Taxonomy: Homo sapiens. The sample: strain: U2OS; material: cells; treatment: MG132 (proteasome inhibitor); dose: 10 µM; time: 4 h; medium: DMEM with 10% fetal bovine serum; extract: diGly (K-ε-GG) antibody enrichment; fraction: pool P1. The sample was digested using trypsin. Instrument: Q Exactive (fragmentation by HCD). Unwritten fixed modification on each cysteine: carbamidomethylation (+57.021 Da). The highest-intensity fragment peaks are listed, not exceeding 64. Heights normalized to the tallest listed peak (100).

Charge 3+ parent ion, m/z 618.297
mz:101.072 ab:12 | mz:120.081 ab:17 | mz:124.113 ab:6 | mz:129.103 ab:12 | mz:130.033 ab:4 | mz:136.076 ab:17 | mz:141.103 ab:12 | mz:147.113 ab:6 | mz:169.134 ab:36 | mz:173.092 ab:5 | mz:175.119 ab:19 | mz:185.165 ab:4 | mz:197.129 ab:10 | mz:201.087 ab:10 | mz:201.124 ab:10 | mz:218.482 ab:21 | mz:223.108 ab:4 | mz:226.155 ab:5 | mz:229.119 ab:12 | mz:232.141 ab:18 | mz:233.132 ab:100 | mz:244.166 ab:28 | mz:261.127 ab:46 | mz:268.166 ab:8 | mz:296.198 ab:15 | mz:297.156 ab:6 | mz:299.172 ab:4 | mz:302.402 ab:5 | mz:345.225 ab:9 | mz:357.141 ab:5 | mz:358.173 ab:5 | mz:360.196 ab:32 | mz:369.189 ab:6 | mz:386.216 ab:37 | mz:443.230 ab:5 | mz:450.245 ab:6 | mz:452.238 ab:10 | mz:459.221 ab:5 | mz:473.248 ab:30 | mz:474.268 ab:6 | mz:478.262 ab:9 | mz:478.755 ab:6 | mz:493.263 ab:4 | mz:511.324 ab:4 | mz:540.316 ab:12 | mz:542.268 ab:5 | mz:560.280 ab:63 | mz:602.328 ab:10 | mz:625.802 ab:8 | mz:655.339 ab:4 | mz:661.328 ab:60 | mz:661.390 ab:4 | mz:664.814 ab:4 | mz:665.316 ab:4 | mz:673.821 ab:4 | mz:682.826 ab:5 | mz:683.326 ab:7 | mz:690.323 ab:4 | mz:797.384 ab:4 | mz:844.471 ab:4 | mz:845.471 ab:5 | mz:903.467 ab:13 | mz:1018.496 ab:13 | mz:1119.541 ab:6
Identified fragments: {"y1": 175.119, "y3": 386.216, "y4": 473.248, "y5": 560.280, "y6": 661.328, "y7": 903.467, "y7++": 452.238, "y8": 1018.496, "y9": 1119.541, "y12++": 682.826, "b2": 261.127, "b3": 360.196, "y3-NH3": 369.189, "y5-H2O": 542.268, "y7-H2O++": 443.230, "y12-H2O++": 673.821, "b2-CH4SO": 197.129, "b3-CH4SO": 296.198, "a2": 233.132, "int VE-CO": 201.124, "int VE": 229.119, "int DK(gg)": 358.173, "int TDK(gg)": 459.221, "y12++ iso1": 683.326}
Interpretation: M(ox)LVESGTTDK(gg)TSSPNR
Probability: 99%
Elemental formula: C73H125N23O31S | Theoretical neutral mass: 1851.8633 Da | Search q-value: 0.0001 | From protein: E3 ubiquitin-protein ligase HERC2 (HERC2, O95714) | Location: 1999-2014 | Order not shown by the fragments: M1-L2, S5-T7, P14-N15